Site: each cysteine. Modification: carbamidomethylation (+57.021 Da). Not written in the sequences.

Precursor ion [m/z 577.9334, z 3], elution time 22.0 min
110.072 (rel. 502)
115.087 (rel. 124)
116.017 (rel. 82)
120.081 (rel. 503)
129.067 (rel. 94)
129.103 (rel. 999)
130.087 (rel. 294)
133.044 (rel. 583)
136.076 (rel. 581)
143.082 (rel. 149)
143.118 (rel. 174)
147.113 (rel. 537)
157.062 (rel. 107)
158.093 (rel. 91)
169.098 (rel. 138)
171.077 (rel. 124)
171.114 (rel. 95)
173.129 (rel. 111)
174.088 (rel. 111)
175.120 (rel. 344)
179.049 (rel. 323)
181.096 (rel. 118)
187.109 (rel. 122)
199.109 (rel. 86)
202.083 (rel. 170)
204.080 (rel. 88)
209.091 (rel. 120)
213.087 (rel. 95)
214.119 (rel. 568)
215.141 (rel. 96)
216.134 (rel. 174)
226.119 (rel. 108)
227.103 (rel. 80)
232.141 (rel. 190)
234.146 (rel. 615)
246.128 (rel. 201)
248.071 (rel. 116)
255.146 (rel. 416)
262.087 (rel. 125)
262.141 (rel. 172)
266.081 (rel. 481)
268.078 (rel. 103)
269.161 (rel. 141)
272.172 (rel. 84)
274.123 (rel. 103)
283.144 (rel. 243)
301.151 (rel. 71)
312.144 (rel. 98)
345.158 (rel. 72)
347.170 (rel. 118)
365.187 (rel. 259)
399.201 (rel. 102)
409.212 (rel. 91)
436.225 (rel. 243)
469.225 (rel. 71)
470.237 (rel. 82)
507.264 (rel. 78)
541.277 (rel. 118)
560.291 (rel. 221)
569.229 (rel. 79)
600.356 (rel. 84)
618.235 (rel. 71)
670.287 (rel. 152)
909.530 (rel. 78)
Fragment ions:
- y1, 147.113
- y2, 262.141
- y3, 399.201
- y4, 470.237
- y5, 541.277
- b2, 202.083
- y1-H2O, 129.103
- y1-NH3, 130.087
- a2, 174.088
- imm. H, 110.072
- imm. C(cam), 133.044
Peptide candidates:
1. NSLCIENSCIAAHDK, probability 90%
Chemical formula: C69H114N22O26S2
Mass error: +3.9 ppm
Backbone bonds with an ion: 6 of 14
Taxon: Homo sapiens
Neutral mass: 1730.778 Da
Residues whose order the peaks leave open: N1-S2, L3-I10

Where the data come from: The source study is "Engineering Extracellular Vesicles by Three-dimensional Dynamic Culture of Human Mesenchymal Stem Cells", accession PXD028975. Organism of origin: Homo sapiens. enzyme=trypsin. The instrument in this experiment was Q Exactive HF.